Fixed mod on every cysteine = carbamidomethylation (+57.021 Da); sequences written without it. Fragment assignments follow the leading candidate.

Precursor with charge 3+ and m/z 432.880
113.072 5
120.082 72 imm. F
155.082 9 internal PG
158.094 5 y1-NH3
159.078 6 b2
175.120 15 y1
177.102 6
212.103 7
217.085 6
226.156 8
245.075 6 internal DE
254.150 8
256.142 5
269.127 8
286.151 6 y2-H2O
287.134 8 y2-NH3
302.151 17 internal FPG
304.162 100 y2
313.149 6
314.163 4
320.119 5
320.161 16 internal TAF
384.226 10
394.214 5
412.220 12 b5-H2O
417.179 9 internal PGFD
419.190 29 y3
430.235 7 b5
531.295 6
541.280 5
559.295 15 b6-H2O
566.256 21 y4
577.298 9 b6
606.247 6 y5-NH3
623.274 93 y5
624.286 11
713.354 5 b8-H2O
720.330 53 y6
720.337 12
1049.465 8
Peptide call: GTVTAFPGFDER (near certain, 99%)
Formula: C58H85N15O19; Monoisotopic mass: 1295.6146 Da; Organism: Oryctolagus cuniculus; Neutral mass: 1295.618 Da; Order not shown by the fragments: G1-T2, V3-A5

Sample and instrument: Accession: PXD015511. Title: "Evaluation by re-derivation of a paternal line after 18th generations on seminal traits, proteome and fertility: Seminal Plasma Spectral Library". Origin (species): Oryctolagus cuniculus. Digestion of the proteins employed trypsin. The experiment used TripleTOF 5600 as its mass spectrometer.